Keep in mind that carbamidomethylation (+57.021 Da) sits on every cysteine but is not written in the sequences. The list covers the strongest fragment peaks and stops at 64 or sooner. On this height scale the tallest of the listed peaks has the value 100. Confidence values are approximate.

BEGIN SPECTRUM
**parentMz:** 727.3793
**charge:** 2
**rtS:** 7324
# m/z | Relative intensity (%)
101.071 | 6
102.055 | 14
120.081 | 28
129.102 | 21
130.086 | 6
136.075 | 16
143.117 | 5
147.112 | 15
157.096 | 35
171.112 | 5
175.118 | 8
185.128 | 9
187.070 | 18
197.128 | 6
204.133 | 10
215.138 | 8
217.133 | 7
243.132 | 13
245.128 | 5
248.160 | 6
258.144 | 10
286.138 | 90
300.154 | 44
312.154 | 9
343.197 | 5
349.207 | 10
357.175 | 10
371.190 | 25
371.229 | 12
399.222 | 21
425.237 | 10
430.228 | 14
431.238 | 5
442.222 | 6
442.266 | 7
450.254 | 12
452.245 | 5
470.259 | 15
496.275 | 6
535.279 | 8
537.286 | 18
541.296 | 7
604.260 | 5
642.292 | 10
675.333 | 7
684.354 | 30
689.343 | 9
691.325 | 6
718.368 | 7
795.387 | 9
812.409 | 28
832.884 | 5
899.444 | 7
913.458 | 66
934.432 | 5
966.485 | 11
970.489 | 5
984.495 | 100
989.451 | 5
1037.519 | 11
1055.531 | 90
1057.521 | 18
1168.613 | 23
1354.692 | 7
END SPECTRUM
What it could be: {"VGELAATQFSTTTK": "99%"}
Molecular formula: C63H104N16O23
Calculated monoisotopic mass: 1452.7460 Da
Mass error: -1.4 ppm
Share of listed intensity explained: 79%
Stretches of unproven order: V1-G2
Fragment assignments:
ion	m/z
y1	147.112
y2	248.160
y3	349.207
y4	450.254
y5	537.286
y6	684.354
y7	812.409
y8	913.458
y9	984.495
y10	1055.531
y11	1168.613
b2	157.096
b3	286.138
b4	399.222
b5	470.259
b6	541.296
y1-NH3	130.086
y7-NH3	795.387
y9-H2O	966.485
y10-H2O	1037.519
b5-H2O	452.245
a2	129.102
a3	258.144
a4	371.229
a5	442.266
p-H2O++	718.368
int(LA)	185.128
int(GE)	187.070
int(EL-CO)	215.138
int(EL)	243.132
int(GEL)	300.154
int(GELA)	371.190
immonium Q	101.071
immonium E	102.055
immonium F	120.081

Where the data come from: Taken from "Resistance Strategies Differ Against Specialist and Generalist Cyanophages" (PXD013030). Experimental condition: organism: Synechococcus; treatment: cyanophage infection. Protease used: trypsin. Measured on Q Exactive (HCD).